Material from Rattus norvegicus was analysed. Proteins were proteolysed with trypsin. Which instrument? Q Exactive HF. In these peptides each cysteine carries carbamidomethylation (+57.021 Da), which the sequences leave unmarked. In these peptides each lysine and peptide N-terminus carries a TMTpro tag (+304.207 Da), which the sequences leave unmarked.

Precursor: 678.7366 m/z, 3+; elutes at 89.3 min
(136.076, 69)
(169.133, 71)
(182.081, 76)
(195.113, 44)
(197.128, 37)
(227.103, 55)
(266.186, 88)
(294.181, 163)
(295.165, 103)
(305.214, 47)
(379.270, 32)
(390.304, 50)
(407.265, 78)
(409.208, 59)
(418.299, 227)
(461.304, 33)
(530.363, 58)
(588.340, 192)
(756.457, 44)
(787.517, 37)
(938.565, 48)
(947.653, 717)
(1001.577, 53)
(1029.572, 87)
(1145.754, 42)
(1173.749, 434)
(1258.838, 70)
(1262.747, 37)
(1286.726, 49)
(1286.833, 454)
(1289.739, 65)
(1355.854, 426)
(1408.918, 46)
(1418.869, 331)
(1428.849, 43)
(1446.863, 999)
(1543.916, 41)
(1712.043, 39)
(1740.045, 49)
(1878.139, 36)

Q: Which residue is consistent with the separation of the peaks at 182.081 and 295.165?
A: It works out to 113.084, which fits leucine or isoleucine (L/I) (residue mass 113.084).

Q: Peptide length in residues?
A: Peptide length = 12 residues.

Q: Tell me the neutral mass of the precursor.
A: 2033.188 Da, found by subtracting 1.00728 from the m/z and multiplying the difference by 3.

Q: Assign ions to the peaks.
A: 182.081: y(1) +Y, 295.165: y(2) +L, 588.340: y(5) +PPV, 418.299: b(1) +L, 947.653: b(3) +PK, 1173.749: b(5) +PE, 1286.833: b(6) +L, 1446.863: b(7) +C, 1543.916: b(8) +P, 1740.045: b(10) +PV, 1428.849: b(7)-18, 390.304: a(1), 1145.754: a(5), 1258.838: a(6), 1418.869: a(7), 1712.043: a(10), 169.133: internal PV-28, 195.113: internal PP, 197.128: internal PV, 227.103: internal PE, 294.181: internal PPV, 407.265: internal PPVL, 530.363: internal PK, 756.457: internal PKPE, 1029.572: internal PKPELC, 136.076: immonium Y, 305.214: whole tag

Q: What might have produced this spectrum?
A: {"LPKPELCPPVLY": "99%"}

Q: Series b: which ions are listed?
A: b1, b3, b5, b6, b7, b8 and b10.

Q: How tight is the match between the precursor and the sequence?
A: With a calculated m/z of 678.7366, the error comes to 0.0 ppm.

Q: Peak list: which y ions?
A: y1, y2 and y5.

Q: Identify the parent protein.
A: Protein-tyrosine kinase 2-beta (Ptk2b, P70600), residues 644 to 655.